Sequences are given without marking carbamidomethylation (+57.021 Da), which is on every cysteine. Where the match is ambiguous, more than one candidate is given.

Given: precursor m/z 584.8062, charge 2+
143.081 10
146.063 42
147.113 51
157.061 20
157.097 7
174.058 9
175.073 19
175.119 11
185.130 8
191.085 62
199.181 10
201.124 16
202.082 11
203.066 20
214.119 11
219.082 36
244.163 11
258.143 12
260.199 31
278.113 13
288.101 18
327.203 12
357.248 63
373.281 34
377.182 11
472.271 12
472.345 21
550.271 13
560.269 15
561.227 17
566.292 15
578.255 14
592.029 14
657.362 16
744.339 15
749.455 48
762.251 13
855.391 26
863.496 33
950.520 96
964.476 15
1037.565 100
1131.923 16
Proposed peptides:
1. MSSNYNVILK | 0.99
Mods: none | Intensity explained: 60% | Backbone bonds with an ion: 8 of 9 | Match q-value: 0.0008 | Residues the ladder does not order: Y5-N6
Identified fragments:
147.113,y1
157.061,int SS-H2O
175.073,int SS
191.085,a2
202.082,int SN
214.119,int NV
219.082,b2
260.199,y2
278.113,a3
288.101,b3-H2O
327.203,int NVI
373.281,y3
377.182,int YNV
472.345,y4
749.455,y6
863.496,y7
950.520,y8
1037.565,y9

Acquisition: Organism of origin: Arabidopsis thaliana. GSrhino tag affinity purification on IgG magnetic beads from total protein extracts (some with DSP cross-linking or digitonin, or TAP), on-bead or in-solution Trypsin/Lys-C digestion, label-free LC-MS/MS on LTQ Orbitrap Velos or Q Exactive. Enzyme: trypsin.